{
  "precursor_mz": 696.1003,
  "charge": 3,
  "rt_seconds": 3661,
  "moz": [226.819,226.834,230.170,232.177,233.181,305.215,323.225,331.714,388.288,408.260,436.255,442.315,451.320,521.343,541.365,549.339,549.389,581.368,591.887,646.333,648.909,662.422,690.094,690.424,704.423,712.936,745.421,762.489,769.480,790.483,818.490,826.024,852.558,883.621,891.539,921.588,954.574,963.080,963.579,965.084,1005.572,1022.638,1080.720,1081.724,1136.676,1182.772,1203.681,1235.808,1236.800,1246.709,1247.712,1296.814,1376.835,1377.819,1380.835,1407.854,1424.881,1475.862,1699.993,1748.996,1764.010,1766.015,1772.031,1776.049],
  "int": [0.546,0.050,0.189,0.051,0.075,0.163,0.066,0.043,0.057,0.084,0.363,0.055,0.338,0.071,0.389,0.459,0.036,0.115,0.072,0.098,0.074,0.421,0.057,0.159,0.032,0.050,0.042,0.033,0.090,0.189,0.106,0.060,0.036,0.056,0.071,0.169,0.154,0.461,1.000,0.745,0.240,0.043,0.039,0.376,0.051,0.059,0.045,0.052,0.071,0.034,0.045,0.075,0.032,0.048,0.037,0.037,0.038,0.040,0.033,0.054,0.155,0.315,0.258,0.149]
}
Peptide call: [TMTpro]-MLLQNTPTK[TMTpro]K[TMTpro], probability 0.99
Calculated mass: 2085.2802 Da | Cleavages seen: 8 of 9 | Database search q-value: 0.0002 | Organism: Bdellovibrio bacteriovorus | Residues whose order the peaks leave open: P7-T8
Peak annotations: {"549.339": "b2", "662.422": "b3", "541.365": "y4²⁺", "1081.724": "y4", "436.255": "b1", "451.320": "y1", "1005.572": "b6", "790.483": "b4", "305.215": "tag ion", "690.424": "prec-NH3³⁺", "818.490": "b9²⁺", "769.480": "y8²⁺", "408.260": "a1", "1296.814": "y6", "648.909": "y6²⁺", "591.887": "y5²⁺", "521.343": "a2", "826.024": "y9²⁺", "1182.772": "y5", "690.094": "prec-H2O³⁺", "883.621": "y2", "442.315": "y2²⁺", "712.936": "y7²⁺", "1203.681": "b8", "1424.881": "y7", "1407.854": "y7-NH3", "762.489": "a4", "704.423": "y7-NH3²⁺"}

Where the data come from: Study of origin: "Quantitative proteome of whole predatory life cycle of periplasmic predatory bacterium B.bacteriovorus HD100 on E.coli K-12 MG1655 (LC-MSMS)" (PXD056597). Species sampled: Bdellovibrio bacteriovorus HD100. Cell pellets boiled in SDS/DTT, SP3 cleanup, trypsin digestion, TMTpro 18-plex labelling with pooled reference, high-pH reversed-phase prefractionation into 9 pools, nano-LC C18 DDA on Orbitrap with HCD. The sample: strain: HD100 and K-12 MG1655; material: cell pellet; genotype: wild type; medium: Ca/HEPES buffer. Digestion was done with trypsin. Instrument = Orbitrap Fusion Lumos.